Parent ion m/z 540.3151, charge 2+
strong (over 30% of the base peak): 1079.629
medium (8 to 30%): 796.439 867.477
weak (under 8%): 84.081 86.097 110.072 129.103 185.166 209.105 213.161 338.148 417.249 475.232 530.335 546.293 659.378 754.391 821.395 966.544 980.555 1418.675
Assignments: [(417.249, "y3 +ERL"), (530.335, "y4 +I"), (659.378, "y5 +E"), (796.439, "y6 +H"), (867.477, "y7 +A"), (980.555, "y8 +L"), (213.161, "b2 +VL"), (185.166, "a2"), (1079.629, "prec"), (338.148, "int(AHE)"), (86.097, "immonium L/I"), (110.072, "immonium H")]
Top hit: VLAHEIERL
Probability: 0.70
Alternative assignments: VLAHLERLE 0.30
The evidence is split between these peptides.
Observed mass: 1078.616 Da

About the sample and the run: The sample originates from Homo sapiens. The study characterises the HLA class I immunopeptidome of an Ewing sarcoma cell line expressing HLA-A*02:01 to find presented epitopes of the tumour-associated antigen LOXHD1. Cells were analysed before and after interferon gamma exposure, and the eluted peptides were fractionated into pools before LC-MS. Sample details: run type: fraction series; strain: SK-N-MC expressing HLA-A*02:01; material: cells; health: Ewing sarcoma; treatment: untreated; extract: HLA class I peptides (bb7.2 immunoprecipitation); fraction: 10. No protease was used to prepare these peptides. MS used: Orbitrap Fusion.